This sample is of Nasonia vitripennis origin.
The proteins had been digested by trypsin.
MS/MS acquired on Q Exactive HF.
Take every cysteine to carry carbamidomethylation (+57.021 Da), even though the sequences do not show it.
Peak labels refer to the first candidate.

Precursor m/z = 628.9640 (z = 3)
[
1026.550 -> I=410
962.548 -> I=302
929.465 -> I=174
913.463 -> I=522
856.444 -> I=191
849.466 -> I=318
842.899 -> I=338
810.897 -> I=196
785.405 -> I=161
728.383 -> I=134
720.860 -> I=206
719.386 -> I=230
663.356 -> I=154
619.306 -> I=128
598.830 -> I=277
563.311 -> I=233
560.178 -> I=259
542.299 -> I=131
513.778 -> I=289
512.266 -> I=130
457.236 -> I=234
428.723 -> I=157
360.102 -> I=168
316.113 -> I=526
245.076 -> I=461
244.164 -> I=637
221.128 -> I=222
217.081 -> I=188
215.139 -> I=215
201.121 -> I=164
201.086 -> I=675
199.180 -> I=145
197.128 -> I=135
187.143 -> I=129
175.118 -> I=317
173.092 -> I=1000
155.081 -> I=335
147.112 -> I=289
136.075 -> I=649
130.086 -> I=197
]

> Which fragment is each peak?
173.09  a2
175.12  y1
201.09  b2
217.08  internal ED-28
245.08  internal ED
316.11  b3
360.10  internal DED
428.72  y7(2+)
457.24  y8(2+)
513.78  y9(2+)
542.30  y5-64
560.18  b5
563.31  y10(2+)
598.83  y11(2+)
663.36  y12(2+)
719.39  y6
720.86  y13(2+)
810.90  y15-64(2+)
842.90  y15(2+)
849.47  y8-64
856.44  y7
913.46  y8
962.55  y9-64
1026.55  y9

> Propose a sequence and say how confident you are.
* AEDEDEAVLGHLM[Oxidation]NVAR [99%]

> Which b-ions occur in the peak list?
b2, b3 and b5.

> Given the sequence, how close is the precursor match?
The m/z calculates to 628.9634, so the error is +1.0 ppm.

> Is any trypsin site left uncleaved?
Zero.

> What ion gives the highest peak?
The ion observed at m/z 173.092 is a2. It represents the first 2 residues (AE), charge 1+, minus CO.